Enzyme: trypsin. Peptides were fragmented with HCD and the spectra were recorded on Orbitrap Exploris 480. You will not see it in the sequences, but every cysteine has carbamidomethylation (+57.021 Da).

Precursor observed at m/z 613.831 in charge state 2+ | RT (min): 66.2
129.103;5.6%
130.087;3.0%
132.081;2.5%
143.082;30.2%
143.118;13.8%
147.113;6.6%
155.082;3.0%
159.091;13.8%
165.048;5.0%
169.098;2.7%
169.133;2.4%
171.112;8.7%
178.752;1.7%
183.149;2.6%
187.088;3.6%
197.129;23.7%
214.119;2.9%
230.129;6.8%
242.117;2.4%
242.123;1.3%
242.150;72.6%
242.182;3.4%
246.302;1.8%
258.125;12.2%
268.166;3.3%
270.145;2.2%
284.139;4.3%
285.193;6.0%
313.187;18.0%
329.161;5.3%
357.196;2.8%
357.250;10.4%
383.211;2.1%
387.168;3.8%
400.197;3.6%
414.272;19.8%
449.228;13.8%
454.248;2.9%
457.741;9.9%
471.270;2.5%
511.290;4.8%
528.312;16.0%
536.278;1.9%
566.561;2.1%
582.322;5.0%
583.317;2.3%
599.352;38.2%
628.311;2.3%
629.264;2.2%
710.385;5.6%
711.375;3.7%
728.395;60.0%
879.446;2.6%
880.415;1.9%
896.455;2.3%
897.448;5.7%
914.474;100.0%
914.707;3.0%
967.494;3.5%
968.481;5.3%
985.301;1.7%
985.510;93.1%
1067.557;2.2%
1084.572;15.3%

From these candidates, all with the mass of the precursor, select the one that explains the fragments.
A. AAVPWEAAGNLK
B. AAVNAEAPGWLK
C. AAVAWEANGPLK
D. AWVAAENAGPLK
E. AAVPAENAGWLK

Selected: C, AAVAWEANGPLK. Matched ions (b and y): 5 for A, 5 for B, 14 for C, 8 for D and 5 for E.

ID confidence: 0.99
Matched peaks:
- y1-H2O, 129.103
- y1-NH3, 130.087
- b2, 143.082
- internal AV-CO, 143.118
- y1, 147.113
- internal GP, 155.082
- imm(W), 159.091
- internal AV, 171.112
- internal AW-CO, 230.129
- b3, 242.150
- internal AW, 258.125
- internal GPL, 268.166
- a4, 285.193
- b4, 313.187
- y3, 357.250
- internal AWE, 387.168
- y4, 414.272
- y8-NH3^2, 449.228
- y8^2, 457.741
- y5-NH3, 511.290
- y5, 528.312
- y6-NH3, 582.322
- y6, 599.352
- b6, 628.311
- y7-H2O, 710.385
- y7-NH3, 711.375
- y7, 728.395
- y8-H2O, 896.455
- y8-NH3, 897.448
- y8, 914.474
- y9-H2O, 967.494
- y9-NH3, 968.481
- y9, 985.510
- y10-NH3, 1067.557
- y10, 1084.572